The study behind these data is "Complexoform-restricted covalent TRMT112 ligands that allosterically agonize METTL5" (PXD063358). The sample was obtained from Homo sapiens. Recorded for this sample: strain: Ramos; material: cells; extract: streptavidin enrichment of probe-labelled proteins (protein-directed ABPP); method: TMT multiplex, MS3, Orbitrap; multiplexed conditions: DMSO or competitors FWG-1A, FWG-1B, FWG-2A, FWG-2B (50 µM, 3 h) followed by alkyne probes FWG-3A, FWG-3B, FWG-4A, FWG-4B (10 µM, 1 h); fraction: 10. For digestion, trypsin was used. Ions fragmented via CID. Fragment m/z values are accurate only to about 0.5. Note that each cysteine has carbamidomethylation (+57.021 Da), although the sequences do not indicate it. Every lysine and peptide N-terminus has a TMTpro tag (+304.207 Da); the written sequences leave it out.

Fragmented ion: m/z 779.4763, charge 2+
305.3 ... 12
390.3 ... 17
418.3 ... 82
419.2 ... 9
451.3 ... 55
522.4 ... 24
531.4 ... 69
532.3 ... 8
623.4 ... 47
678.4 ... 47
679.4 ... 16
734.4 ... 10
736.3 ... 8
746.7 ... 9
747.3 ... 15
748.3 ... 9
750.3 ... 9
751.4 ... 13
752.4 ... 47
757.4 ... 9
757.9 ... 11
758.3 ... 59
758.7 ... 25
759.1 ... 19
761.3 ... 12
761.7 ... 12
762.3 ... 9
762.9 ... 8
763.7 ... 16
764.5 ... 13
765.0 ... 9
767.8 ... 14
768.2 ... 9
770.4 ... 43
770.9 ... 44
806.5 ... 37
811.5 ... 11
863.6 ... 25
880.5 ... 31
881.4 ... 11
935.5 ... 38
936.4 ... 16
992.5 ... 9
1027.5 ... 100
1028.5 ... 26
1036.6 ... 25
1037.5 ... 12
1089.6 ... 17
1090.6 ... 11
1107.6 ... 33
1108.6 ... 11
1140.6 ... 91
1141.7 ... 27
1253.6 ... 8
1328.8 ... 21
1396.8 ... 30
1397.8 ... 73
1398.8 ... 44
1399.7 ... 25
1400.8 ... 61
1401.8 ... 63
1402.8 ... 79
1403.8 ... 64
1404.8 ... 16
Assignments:
1027.5 y7
1140.6 y8
418.3 b1
531.4 b2
451.3 y1
678.4 b3
623.4 y3
770.9 prec-H2O(2+)
935.5 b6
1107.6 b8
880.5 y6
1141.7 y8+i
1028.5 y7+i
390.3 a1
1089.6 b8-H2O
936.4 b6+i
679.4 b3+i
1090.6 b8-H2O+i
1108.6 b8+i
881.4 y6+i
419.2 b1+i
532.3 b2+i
Putative peptide: LLFLGSDGK
Match probability: 95%
Share of listed intensity explained: 44% | Bonds covered: 5 of 8 | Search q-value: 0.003 | Protein match: Serine/threonine-protein kinase SMG1 (SMG1, Q96Q15) | Location: 2140-2148 | Residues the ladder does not order: L4-S6, D7-G8